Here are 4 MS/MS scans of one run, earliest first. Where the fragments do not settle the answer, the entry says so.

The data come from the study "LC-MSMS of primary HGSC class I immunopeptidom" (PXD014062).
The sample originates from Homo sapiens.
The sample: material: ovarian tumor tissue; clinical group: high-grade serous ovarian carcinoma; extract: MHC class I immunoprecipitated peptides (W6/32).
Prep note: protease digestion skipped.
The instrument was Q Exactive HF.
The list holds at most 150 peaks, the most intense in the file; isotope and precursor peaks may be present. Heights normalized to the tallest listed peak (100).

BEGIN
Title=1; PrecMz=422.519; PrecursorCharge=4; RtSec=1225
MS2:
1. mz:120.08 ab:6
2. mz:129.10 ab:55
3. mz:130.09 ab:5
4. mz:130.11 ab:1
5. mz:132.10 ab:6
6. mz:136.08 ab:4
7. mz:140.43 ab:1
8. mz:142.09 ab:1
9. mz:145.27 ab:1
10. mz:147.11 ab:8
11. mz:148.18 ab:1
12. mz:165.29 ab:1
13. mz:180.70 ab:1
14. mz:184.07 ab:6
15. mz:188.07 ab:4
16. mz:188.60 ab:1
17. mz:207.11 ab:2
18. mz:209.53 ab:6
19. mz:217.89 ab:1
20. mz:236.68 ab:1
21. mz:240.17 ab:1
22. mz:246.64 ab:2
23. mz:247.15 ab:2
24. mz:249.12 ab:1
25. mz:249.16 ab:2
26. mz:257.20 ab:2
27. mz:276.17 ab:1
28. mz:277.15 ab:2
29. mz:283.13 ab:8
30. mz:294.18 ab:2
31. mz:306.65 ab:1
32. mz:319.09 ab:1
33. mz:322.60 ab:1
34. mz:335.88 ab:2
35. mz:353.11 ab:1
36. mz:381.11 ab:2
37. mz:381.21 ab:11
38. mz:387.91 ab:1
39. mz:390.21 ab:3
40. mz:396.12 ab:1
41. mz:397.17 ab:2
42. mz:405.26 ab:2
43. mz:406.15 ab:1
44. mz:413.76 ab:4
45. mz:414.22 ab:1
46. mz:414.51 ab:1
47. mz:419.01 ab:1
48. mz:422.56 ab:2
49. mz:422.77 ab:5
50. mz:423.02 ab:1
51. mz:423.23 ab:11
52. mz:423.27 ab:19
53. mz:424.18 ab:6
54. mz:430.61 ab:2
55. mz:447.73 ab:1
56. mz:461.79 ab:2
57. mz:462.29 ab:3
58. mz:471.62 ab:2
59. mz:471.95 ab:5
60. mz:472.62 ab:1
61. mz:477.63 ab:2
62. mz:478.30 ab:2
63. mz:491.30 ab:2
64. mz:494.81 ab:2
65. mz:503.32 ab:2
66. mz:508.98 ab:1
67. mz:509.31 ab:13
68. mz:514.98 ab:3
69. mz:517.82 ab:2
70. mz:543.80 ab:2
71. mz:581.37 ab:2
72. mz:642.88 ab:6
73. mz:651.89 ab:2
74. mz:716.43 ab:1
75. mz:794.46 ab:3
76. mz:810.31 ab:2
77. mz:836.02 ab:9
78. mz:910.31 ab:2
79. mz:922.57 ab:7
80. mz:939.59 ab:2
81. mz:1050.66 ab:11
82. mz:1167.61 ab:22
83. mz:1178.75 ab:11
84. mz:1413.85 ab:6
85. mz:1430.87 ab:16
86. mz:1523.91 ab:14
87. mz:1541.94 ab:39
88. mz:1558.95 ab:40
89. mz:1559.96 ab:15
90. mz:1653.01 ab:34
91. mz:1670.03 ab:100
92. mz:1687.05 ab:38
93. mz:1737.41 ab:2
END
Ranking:
1. KKKKRFSFKKSFK | 98%
Labelled peaks:
b2(2+): 129.10
y12: 1558.95
y12-NH3: 1541.94
prec: 1687.05
y11: 1430.87
y12+i: 1559.96
b12-NH3: 1523.91
y4: 509.31
y3: 381.21
b8: 1050.66
b9: 1178.75
y1: 147.11
F immonium: 120.08
y10-H2O(2+): 642.88
y11-NH3: 1413.85
y1-NH3: 130.09
y10(2+): 651.89
y4-H2O: 491.30
y2: 294.18
b9-NH3(2+): 581.37
y2-NH3: 277.15
y4-NH3(2+): 246.64
y11(3+): 477.63
b2: 257.20
y2-H2O: 276.17
b2-NH3: 240.17

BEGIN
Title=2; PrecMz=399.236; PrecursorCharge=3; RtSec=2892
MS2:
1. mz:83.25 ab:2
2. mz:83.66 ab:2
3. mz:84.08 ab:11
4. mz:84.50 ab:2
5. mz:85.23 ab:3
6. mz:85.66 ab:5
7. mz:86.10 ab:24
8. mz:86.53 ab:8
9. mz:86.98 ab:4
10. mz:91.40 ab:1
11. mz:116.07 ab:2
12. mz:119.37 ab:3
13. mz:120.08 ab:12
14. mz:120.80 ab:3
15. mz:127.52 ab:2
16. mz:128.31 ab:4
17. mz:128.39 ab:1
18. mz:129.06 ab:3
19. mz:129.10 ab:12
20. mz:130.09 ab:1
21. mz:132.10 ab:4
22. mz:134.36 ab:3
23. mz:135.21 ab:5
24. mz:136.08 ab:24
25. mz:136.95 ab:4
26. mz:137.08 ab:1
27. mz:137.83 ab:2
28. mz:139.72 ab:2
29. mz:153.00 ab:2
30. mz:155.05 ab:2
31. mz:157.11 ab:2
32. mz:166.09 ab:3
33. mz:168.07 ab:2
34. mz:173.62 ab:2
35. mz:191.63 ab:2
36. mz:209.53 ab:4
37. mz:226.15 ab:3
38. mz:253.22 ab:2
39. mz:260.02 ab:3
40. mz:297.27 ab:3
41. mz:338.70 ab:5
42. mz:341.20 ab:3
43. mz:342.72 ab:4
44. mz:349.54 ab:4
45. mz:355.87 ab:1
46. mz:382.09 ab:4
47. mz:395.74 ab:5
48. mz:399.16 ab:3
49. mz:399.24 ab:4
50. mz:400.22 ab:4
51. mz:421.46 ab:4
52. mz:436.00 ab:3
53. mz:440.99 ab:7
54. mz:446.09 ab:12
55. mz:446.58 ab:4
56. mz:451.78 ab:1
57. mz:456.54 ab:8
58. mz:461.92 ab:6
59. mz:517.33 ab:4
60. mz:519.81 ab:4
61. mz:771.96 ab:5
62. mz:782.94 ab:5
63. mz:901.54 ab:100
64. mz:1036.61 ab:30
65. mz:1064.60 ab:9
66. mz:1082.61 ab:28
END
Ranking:
1. RRYLSPKYI | 30%
Labelled peaks:
b7: 901.54
a8: 1036.61
L/I immonium: 86.10
Y immonium: 136.08
K-NH3 immonium: 84.08
b8: 1064.60
b5(2+): 338.70
prec(3+): 399.24
y1: 132.10
b2(2+): 157.11
Y immonium+i: 137.08

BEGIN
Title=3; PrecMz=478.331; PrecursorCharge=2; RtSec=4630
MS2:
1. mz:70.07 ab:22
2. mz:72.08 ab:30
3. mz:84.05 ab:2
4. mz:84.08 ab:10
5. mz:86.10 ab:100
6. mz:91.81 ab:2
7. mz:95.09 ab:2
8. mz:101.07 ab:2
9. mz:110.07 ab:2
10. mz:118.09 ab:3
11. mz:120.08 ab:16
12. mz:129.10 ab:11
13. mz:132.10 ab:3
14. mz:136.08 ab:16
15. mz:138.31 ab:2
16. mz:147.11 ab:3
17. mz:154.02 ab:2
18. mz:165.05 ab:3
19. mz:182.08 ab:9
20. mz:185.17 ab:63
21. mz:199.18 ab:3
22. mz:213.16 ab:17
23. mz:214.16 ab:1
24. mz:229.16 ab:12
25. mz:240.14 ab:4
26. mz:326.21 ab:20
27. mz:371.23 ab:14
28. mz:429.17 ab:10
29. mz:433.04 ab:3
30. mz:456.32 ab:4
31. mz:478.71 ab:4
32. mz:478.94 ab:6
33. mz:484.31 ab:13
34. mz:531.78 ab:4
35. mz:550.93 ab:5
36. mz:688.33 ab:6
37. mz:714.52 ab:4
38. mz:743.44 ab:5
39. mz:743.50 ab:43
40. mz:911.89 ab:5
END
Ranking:
1. IVGTVLIIK | 35%
2. IVSALVKIL | 15%
More than one sequence is compatible with the scan.
Labelled peaks for the leading candidate:
L/I immonium: 86.10
a2: 185.17
y7: 743.50
V immonium: 72.08
b2: 213.16
b4: 371.23
y1-H2O: 129.10
K-NH3 immonium: 84.08
y1: 147.11
b2+i: 214.16

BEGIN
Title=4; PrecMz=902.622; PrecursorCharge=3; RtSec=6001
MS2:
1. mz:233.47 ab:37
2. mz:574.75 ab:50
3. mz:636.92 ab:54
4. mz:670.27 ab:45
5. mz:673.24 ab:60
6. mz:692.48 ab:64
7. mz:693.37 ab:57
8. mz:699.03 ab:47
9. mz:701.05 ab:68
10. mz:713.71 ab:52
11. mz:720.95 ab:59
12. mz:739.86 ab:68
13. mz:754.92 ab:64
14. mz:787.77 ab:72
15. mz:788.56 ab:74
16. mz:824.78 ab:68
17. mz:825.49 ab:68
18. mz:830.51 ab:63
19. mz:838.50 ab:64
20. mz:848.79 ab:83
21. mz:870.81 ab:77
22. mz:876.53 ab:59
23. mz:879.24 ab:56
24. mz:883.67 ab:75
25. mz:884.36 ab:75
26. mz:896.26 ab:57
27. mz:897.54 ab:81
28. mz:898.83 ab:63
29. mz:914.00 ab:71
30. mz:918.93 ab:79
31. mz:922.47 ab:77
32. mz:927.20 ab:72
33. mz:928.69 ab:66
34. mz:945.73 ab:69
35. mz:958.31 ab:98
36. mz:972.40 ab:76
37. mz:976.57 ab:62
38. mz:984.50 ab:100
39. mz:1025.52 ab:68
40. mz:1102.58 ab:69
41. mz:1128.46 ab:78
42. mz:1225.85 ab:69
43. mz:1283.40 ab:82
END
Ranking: no peptide assigned